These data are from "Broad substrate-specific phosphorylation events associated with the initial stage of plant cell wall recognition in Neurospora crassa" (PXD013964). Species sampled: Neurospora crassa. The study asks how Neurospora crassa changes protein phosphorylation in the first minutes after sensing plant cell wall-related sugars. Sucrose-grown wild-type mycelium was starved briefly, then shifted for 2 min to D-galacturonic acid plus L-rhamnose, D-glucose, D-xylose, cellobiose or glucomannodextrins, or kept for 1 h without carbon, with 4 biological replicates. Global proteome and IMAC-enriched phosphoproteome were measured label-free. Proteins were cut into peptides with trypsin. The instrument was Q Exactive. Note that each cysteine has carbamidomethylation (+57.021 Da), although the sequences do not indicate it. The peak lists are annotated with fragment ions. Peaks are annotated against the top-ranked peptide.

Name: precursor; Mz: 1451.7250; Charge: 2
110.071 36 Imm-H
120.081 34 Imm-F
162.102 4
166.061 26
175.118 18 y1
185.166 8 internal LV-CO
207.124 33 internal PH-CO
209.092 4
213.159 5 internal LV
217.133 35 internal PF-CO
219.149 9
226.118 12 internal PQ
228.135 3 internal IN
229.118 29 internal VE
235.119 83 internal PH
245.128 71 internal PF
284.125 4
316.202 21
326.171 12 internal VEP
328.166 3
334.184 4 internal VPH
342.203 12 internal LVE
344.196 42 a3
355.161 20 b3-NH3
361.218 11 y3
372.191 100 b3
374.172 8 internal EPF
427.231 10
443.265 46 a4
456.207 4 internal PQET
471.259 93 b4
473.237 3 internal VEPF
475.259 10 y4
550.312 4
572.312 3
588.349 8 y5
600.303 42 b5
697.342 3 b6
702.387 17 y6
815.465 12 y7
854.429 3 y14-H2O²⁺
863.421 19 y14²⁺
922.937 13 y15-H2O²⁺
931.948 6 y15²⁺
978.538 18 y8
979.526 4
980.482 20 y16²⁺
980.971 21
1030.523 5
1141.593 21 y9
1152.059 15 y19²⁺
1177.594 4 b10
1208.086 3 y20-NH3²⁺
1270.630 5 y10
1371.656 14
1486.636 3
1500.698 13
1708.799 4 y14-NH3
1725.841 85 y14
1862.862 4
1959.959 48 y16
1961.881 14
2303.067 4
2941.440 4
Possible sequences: {"(pyro)-QFLVEPFVPHPQETEYYININSVR": "very strong, 99%"}
Modified residues: cyclisation to pyroglutamate on the N-terminus
Elemental formula: C136H196N32O39
Theoretical neutral mass: 2901.4337 Da
Error: +0.6 ppm
Intensity explained: 86%
Cleavages seen: 16 of 23
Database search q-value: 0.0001
Source protein: ATP citrate synthase (NCU06783, V5IN52)
Protein positions: 123-146
Protein's organism: Neurospora crassa
Measured neutral mass: 2901.435 Da
Order not fixed by the main ion series: Q1-L3, F7-V8, P11-T14, S22-V23